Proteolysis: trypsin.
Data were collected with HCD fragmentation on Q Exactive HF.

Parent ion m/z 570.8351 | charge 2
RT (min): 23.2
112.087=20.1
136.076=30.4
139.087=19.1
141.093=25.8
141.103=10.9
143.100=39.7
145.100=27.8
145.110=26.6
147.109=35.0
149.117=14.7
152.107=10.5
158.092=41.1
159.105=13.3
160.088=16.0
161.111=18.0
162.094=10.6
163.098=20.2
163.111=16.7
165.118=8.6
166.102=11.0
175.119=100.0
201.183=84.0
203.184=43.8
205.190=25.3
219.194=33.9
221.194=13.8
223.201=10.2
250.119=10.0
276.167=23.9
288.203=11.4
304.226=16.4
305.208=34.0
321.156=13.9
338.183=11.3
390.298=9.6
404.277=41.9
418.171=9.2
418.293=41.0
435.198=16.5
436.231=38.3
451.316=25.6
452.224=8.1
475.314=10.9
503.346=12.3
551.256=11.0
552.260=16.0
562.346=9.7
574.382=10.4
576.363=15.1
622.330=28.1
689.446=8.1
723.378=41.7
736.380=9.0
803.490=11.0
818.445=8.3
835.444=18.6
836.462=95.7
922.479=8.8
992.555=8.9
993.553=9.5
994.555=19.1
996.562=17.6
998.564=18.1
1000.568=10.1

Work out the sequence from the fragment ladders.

Neutral mass 1139.656 Da (precursor m/z 570.8351, 2+).

y series (read from the C-terminus; start 19.018, water plus a proton):
y1 175.119: +156.101 = R
y2 338.183: +163.064 = Y
y3 452.224: +114.041 = N
y5 622.330: +170.106 = a gap (could be A + V, or G + L/I, in either order)
y6 723.378: +101.048 = T
Delta mass, final y ion to intact peptide (MH+): 417.28 = L/I with the terminal +304.21

b series, N-terminal end first, starting from the mass of a proton (1.007):
b1 418.293: +417.286 = L/I with the terminal +304.21
b3 576.363: +158.070 = a gap (could be A + S, or G + T, in either order)
b4 689.446: +113.083 = L/I
b5 803.490: +114.044 = N
Difference between MH+ less water and the last b ion: 319.16 = a gap (could be R + Y, in either order)

From b 576.363, y 622.330 and the neutral mass: 57.02 = G

Peptide: (+304.21)-LTGLNYR | calculated mass: 1139.661 Da. The mass differences alone cannot distinguish L from I.

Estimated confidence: very strong
Matched peaks: 112.09 is imm. R-NH3 | 136.08 is imm. Y | 158.09 is y1-NH3 | 175.12 is y1 | 321.16 is y2-NH3 | 338.18 is y2 | 390.30 is a1 | 418.29 is b1 | 435.20 is y3-NH3 | 452.22 is y3 | 576.36 is b3 | 622.33 is y5 | 689.45 is b4 | 723.38 is y6 | 803.49 is b5